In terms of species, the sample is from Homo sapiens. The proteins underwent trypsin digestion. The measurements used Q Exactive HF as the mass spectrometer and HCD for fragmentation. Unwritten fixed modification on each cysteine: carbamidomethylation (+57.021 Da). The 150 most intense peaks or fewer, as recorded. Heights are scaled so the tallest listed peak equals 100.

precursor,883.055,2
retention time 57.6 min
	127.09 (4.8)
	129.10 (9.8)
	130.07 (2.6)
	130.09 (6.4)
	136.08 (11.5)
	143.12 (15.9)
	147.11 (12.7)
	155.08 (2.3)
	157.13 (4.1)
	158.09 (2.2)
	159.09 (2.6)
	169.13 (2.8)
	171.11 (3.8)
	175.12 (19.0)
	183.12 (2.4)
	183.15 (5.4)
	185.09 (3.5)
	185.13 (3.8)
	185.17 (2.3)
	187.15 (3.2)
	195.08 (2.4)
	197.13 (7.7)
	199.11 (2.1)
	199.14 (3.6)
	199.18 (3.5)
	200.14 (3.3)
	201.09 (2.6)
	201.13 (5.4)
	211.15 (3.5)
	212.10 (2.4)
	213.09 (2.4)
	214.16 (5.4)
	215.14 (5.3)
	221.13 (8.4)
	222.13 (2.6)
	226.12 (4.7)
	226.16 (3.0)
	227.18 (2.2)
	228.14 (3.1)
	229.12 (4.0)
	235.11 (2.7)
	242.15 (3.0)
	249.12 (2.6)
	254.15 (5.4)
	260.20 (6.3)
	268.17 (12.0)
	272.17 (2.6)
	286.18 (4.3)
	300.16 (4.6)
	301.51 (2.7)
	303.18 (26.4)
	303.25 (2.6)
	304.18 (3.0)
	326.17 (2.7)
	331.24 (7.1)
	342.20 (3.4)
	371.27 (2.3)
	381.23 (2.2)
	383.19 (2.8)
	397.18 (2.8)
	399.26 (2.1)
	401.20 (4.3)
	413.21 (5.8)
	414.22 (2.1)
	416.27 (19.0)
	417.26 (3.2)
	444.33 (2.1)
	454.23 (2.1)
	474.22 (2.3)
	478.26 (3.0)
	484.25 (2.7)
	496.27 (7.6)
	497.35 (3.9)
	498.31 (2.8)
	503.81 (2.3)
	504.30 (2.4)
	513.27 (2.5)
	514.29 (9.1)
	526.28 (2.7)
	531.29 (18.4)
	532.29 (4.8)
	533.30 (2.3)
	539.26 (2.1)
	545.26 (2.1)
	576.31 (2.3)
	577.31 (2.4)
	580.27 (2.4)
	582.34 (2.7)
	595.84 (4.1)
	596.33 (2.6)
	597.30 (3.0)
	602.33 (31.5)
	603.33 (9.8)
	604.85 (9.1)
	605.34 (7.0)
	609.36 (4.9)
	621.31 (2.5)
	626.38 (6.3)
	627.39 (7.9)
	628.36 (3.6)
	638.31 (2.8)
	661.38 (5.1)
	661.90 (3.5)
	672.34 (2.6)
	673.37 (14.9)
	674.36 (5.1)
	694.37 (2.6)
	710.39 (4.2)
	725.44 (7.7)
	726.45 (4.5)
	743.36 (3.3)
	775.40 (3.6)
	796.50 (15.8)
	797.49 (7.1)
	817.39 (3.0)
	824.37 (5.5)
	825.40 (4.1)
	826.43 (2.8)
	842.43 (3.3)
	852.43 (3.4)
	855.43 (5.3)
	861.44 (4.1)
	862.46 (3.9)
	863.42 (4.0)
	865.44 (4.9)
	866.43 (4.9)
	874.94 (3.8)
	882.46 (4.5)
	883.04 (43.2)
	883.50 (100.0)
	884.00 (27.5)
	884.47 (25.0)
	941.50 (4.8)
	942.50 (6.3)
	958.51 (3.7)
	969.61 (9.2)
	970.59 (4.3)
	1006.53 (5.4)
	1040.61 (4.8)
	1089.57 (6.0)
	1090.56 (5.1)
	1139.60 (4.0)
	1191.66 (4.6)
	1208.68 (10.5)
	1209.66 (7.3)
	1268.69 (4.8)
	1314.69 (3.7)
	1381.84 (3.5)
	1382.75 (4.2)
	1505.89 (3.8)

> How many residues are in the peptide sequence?
17 amino acid residues.

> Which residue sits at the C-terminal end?
Lysine, symbol K.

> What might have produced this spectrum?
VAAK(me)LEVAPISDIIAIK
Confidence: 90%

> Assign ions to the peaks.
a2	143.12
b8	796.50
y1	147.11
b12	1208.68
y1-H2O	129.10
y9	969.61
b12^2	604.85
b7	725.44
y3	331.24
b12^2+i	605.34
y1-NH3	130.09
y2	260.20
b6	626.38
a3	214.16
b13^2	661.38
b6-NH3	609.36
int(EVA)	300.16
b12-NH3	1191.66
b7+i	726.45
b12-H2O^2	595.84
b5	497.35
b2	171.11
b15	1505.89
y13	1381.84
int(LEV)	342.20
b3	242.15
b12-NH3^2	596.33
y4	444.33

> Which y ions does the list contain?
y1, y2, y3, y4, y9 and y13.

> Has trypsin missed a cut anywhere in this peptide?
No missed cleavages.